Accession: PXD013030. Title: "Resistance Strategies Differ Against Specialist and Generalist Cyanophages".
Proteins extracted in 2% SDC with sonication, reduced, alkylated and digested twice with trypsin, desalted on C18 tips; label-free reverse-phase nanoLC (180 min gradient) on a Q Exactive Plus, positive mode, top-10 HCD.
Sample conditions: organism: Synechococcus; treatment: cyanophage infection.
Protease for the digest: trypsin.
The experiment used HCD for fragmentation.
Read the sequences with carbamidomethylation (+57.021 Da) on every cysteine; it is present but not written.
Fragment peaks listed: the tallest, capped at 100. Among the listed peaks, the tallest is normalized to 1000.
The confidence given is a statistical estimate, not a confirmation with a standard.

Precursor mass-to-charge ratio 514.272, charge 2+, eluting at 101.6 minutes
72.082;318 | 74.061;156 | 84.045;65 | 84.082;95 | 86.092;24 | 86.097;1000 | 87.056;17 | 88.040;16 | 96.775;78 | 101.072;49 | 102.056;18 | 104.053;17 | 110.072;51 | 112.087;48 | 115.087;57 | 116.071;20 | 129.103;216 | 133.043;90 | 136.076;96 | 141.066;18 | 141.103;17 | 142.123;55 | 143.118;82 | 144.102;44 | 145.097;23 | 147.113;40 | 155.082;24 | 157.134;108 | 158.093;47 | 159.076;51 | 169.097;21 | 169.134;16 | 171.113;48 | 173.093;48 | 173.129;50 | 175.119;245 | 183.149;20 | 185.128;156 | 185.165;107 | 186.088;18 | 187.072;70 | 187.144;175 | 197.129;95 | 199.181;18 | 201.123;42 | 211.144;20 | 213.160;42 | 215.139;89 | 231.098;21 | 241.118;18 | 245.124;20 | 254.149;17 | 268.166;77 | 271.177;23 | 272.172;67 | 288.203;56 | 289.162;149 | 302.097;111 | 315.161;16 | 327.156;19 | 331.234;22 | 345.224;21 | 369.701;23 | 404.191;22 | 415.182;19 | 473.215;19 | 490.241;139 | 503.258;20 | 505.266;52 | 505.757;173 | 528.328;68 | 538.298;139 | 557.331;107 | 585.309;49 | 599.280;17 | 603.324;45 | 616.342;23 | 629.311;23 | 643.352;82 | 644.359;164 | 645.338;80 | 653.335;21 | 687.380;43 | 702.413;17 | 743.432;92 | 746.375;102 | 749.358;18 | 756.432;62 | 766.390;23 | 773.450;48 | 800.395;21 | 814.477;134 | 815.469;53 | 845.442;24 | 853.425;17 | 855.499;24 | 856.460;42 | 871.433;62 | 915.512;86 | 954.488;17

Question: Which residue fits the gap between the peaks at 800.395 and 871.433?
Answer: Subtraction gives 71.038, which matches the residue mass of alanine (A) (71.037).

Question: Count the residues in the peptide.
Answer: It contains 8 residues.

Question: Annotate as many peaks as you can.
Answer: 175.119: y1 | 538.298: y4 | 800.395: y6 | 871.433: y7 | 490.241: b4 | 603.324: b5 | 766.390: b6 | 853.425: b7 | 158.093: y1-17 | 245.124: y2-17 | 473.215: b4-17 | 585.309: b5-18 | 749.358: b6-17 | 505.266: prec-18^2+ | 505.757: prec-17^2+ | 86.097: immonium L/I | 88.040: immonium D | 112.087: immonium R-17 | 136.076: immonium Y

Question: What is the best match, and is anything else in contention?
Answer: RAFDIYSR [99%]

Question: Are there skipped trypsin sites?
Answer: Uncut after R1; total 1.